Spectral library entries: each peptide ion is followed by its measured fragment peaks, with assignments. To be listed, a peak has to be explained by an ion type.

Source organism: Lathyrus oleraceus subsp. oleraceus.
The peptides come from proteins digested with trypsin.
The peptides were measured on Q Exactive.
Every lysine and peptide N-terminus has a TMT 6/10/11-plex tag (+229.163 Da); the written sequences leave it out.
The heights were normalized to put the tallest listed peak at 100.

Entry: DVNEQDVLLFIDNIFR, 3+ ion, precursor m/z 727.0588
{120.08, 26} [imm F] {175.12, 15} [y(1)] {226.08, 4} [int NE-H2O] {229.12, 4} [int ID]
{230.08, 6} [int DN] {230.17, 11} [cleaved tag] {233.16, 11} [int LF-CO] {244.09, 6} [int NE]
{261.16, 6} [int LF] {305.16, 8} [y(2)-NH3] {322.19, 7} [y(2)] {343.16, 9} [int VNE]
{345.20, 17} [b(1)] {416.27, 7} [a(2)] {444.27, 18} [b(2)] {490.23, 7} [int FIDN]
{549.31, 31} [y(4)] {558.31, 40} [b(3)] {664.34, 10} [y(5)] {687.35, 25} [b(4)]
{777.43, 20} [y(6)] {815.41, 7} [b(5)] {924.49, 31} [y(7)] {930.44, 100} [b(6)]
{1029.51, 11} [b(7)] {1037.58, 10} [y(8)] {1142.60, 4} [b(8)] {1150.66, 10} [y(9)]
Confidence: almost certain